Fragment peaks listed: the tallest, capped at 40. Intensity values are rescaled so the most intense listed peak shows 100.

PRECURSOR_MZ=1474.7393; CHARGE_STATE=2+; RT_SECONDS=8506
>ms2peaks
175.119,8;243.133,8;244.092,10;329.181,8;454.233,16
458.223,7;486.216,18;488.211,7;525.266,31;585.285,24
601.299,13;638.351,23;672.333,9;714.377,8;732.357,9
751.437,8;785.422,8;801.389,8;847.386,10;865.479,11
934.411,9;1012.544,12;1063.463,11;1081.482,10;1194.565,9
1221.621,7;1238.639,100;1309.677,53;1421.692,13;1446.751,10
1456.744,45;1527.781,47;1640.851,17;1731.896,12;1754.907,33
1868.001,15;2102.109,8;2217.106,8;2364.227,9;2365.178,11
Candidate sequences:
- AGDIEVFDSFINLAFAPEFNIIAGSYK [99%]
Calculated mass: 2947.4644 Da
Precursor mass error: -0.1 ppm
Explained intensity: 89%
Bond coverage: 19 of 26
Protein match: Porin (aq_1862, O67714)
Position in protein: 95-121
Protein's organism: Aquifex aeolicus
Observed mass: 2947.464 Da
Assignments:
y4	454.233
y5 +A	525.266
y6 +I	638.351
y7 +I	751.437
y8 +N	865.479
y9 +F	1012.544
y11 +PE	1238.639
y12 +A	1309.677
y13 +F	1456.744
y14 +A	1527.781
y15 +L	1640.851
y16 +N	1754.907
y17 +I	1868.001
y19 +SF	2102.109
y20 +D	2217.106
b3 +AGD	244.092
b5 +IE	486.216
b6 +V	585.285
b7 +F	732.357
b8 +D	847.386
b9 +S	934.411
b10 +F	1081.482
b11 +I	1194.565
b13 +NL	1421.692
y11-NH3	1221.621
b10-H2O	1063.463
a5	458.223
int IE	243.133
int IAGS	329.181
int PEFN	488.211
int PEFNI	601.299
int PEFNII	714.377

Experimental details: The sample comes from Aquifex aeolicus. Recorded for this sample: strain: VF5; material: cells; medium: SME mineral medium with thiosulfate under H2/CO2; time: late exponential phase; extract: total protein extract (5% SDS), S-Trap digestion. Digested with trypsin. The measurements used Q Exactive as the mass spectrometer and HCD for fragmentation.